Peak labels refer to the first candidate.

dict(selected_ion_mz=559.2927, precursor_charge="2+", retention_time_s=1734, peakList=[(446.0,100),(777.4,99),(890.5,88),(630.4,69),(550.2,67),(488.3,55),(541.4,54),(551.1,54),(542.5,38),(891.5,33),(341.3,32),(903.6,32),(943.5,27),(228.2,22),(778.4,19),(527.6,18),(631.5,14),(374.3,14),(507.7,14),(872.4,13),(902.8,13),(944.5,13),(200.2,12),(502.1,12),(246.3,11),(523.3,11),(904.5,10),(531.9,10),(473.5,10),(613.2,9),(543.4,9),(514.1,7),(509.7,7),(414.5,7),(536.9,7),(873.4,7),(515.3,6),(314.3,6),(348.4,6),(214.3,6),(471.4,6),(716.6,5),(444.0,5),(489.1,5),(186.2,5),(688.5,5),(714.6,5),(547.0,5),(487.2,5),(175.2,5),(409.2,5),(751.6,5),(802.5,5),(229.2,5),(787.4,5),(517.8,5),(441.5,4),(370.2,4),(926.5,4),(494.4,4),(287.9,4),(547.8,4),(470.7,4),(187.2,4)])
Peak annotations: y1 175.2 | y2 246.3 | y3 374.3 | y6 630.4 | y7 777.4 | y8 890.5 | y8(2+) 446.0 | b2 228.2 | b3 341.3 | b8 872.4 | b9 943.5 | b9-17 926.5 | a2 200.2 | y4 or b4 488.3 | prec-18(2+) 550.2 | y6 iso1 631.5 | y7 iso1 778.4 | y8 iso1 891.5 | b9 iso1 944.5
Peptide matches:
1) NIIM(ox)AANQAR | confident
Elemental formula: C45H80N16O15S; Precursor mass error: -0.1 ppm; Matched intensity: 60%; Backbone bonds with an ion: 6 of 9; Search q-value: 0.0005; Protein match: DhaL domain-containing protein (SAMN02745229_02239, A0A1M5ZGR2); Residues: 454-463

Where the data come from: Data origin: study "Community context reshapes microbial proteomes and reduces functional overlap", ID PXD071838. Seven gut bacterial species were grown in YCFA medium with wheat straw fiber or fructose as single cultures, pairwise cultures and four-member consortia to test how community partners reshape each species' proteome. Cell pellets and culture supernatants were profiled by GeLC-MS/MS or fractionated shotgun proteomics. Protein cleavage by trypsin. The experiment used CID for fragmentation. Fragment m/z values are accurate only to about 0.5.